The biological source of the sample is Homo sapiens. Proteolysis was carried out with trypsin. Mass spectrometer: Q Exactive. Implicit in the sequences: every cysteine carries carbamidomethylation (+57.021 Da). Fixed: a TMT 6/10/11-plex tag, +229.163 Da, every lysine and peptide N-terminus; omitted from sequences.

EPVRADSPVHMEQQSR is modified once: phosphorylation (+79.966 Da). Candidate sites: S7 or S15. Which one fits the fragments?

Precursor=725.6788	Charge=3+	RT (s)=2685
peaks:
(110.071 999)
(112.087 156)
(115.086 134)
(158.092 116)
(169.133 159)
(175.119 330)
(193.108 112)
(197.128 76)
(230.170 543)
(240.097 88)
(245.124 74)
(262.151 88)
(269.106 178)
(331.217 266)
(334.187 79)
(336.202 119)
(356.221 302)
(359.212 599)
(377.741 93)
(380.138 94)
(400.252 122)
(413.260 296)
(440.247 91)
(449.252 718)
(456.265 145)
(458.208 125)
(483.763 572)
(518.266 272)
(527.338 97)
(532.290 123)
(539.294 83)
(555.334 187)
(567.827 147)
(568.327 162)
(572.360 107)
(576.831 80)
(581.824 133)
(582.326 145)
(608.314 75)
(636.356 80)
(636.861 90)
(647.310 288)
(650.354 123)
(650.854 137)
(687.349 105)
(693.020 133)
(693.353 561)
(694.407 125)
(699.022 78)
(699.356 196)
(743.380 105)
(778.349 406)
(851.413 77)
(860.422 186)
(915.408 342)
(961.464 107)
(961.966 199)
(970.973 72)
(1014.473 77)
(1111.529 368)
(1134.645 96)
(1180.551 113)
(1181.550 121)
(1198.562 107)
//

Position of the modification: S7. Written out: EPVRADS[Phospho]PVHMEQQSR. There is a fit between y6 at 778.349, y7 at 915.408 and y9 at 1111.529 and S7, and none between y6 at 778.349, y7 at 915.408 and y9 at 1111.529 and S15.

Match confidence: very strong, 99%
Fragment annotation: immonium H = 110.071, immonium R-NH3 = 112.087, y1-NH3 = 158.092, internal-PV-CO = 169.133, y1 = 175.119, internal-PV = 197.128, cleaved tag = 230.170, y2-NH3 = 245.124, y2 = 262.151, internal-HM = 269.106, a1 = 331.217, internal-PVH = 334.187, b4 2+ = 356.221, b1 = 359.212, b6-H2O 2+ = 440.247, b6 2+ = 449.252, b2 = 456.265, y7 2+ = 458.208, b7-H3PO4 2+ = 483.763, y4 = 518.266, a3 = 527.338, b8-H3PO4 2+ = 532.290, internal-PVRAD = 539.294, b3 = 555.334, b9-H3PO4 2+ = 581.824, b9-H3PO4 2+ iso1 = 582.326, y5 = 647.310, b10-H3PO4 2+ = 650.354, b10-H3PO4 2+ iso1 = 650.854, prec-H3PO4 3+ = 693.020, b4-NH3 = 694.407, y6 = 778.349, y7 = 915.408, y8 = 1014.473, y9 = 1111.529, y10-H3PO4 = 1180.551, y10-H3PO4 iso1 = 1181.550